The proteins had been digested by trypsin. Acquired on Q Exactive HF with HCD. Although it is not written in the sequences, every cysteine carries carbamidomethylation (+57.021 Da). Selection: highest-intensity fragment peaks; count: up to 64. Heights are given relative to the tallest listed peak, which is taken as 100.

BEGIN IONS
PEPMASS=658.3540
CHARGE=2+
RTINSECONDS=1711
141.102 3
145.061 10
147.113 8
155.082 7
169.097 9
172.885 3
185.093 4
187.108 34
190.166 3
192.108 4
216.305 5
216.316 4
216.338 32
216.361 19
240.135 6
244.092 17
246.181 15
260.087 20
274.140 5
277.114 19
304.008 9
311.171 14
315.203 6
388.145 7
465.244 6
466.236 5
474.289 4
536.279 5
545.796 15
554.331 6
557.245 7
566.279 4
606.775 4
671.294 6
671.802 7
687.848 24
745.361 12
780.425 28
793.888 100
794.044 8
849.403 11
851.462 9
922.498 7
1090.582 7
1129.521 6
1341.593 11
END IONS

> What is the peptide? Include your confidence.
{"GPAPAAAPEPAAPAK": "high, 99%"}

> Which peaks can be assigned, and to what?
147.113 y1, 155.082 b2, 315.203 y3, 465.244 b6, 536.279 b7, 545.796 y12 2+, 554.331 y6, 780.425 y8, 851.462 y9, 922.498 y10, 1090.582 y12

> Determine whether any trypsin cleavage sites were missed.
No site was missed.

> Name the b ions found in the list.
b2, b6 and b7.